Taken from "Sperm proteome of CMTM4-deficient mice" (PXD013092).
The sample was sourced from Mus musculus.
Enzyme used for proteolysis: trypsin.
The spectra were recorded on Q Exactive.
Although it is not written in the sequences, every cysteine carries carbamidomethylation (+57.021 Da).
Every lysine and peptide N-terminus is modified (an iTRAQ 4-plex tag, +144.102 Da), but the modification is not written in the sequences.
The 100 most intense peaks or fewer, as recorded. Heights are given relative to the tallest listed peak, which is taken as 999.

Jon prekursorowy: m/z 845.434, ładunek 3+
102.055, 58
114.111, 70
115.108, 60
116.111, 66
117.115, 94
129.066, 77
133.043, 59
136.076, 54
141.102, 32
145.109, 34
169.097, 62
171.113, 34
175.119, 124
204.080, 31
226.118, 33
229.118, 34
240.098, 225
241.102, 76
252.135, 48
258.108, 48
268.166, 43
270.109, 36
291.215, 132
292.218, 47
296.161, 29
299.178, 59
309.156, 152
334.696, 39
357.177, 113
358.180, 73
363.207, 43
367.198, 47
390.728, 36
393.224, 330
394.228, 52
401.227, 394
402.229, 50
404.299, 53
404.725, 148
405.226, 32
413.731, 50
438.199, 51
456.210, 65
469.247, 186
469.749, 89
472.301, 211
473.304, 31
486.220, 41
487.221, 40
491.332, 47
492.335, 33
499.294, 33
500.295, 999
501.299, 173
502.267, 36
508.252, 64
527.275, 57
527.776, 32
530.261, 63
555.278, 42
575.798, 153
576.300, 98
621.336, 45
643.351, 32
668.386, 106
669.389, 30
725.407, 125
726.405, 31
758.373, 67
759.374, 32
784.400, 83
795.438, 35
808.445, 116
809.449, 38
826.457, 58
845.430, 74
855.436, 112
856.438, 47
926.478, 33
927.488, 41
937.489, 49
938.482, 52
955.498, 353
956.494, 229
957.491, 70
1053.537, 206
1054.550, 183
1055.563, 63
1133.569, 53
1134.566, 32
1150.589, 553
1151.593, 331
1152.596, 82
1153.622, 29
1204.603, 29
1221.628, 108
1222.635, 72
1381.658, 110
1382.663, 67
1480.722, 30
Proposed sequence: AANVPAGTEVVCAPPTAYIDFAR, probability 99%
PTMs: only the fixed ones | Share of listed intensity explained: 73% | Backbone bonds with an ion: 17 of 22 | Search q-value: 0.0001 | Source protein: Triosephosphate isomerase (Tpi1, P17751) | Location: 31-53 | Neutral mass: 2533.280 Da | Cleavage: one end was not made by the enzyme
Peak labels:
b4+	500.295
y10+	1150.589
b3+	401.227
b9+	955.498
y10+ isotope	1151.593
y3+	393.224
b9+ isotope	956.494
a4+	472.301
y9+	1053.537
b4+ isotope	501.299
y10++	575.798
b7+	725.407
y1+	175.119
b8-H2O+	808.445
y7+	855.436
y12+	1381.658
y11+	1221.628
b6+	668.386
y10++ isotope	576.300
tag reporter	117.115
y6+	784.400
y10+ 2nd isotope	1152.596
int(AG)	129.066
parent+++	845.430
y11+ isotope	1222.635
tag reporter	114.111
b9+ 2nd isotope	957.491
y12+ isotope	1382.663
tag reporter	116.111
int(PAGTE)	456.210
y4+	508.252
int(PPTAY)	530.261
int(PA)	169.097
tag reporter	115.108
imm. C(cam)	133.043
b8+	826.457
imm. E	102.055
y9++	527.275
imm. Y	136.076
y10-NH3+	1133.569
y3+ isotope	394.228
b3+ isotope	402.229
b9-H2O+	937.489
int(APPT)	367.198
y7+ isotope	856.438
y5+	621.336
int(VPA)	268.166
int(PAGTEV)	555.278
b8-H2O+ isotope	809.449
int(EV)	229.118
cleaved tag	145.109
int(PAG)	226.118
y9++ isotope	527.776
int(PA-CO)	141.102
y10-NH3+ isotope	1134.566
a4+ isotope	473.304
b7+ isotope	726.405
y13+	1480.722
b6+ isotope	669.389
y11-NH3+	1204.603
int(PPT)	296.161